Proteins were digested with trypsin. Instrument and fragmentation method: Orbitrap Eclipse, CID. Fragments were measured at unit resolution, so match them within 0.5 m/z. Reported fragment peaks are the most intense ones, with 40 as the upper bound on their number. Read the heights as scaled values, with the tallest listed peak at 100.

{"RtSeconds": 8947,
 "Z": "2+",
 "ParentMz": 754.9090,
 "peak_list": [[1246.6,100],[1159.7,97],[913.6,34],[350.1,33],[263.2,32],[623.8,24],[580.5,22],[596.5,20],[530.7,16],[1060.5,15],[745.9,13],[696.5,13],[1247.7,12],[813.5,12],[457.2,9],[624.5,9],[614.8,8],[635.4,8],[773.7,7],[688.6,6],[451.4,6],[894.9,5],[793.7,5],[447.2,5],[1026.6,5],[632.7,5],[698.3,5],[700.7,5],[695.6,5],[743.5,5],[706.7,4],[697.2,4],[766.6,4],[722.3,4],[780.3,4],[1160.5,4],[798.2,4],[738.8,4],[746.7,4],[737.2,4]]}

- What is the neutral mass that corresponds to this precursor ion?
  Neutral mass: 1507.803 Da; formula: (m/z − 1.00728) × 2.

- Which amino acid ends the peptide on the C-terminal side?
  Phenylalanine, written F.

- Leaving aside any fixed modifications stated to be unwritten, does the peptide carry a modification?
  Yes. To report: a TMTpro tag on the N-terminus.

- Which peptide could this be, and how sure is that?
  [+304.2071]-FYQGIFVSPF (prob. 0.99)

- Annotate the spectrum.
  y2 = 263.2, y3 = 350.1, y5 = 596.5, b3 = 743.5, precursor-H2O^2 = 745.9, y7 = 766.6, b5 = 913.6, b6 = 1060.5, b7 = 1159.7, b7 M+1 = 1160.5, b8 = 1246.6, b8 M+1 = 1247.7

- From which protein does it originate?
  Cullin-2 (Cul2, Q9D4H8), residues 202 to 211.

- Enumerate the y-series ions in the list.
  y2, y3, y5 and y7.

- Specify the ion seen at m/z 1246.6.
  It is b8 at m/z 1246.6: the first 8 residues (FYQGIFVS), charge 1+.

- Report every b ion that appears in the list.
  b3, b5, b6, b7 and b8.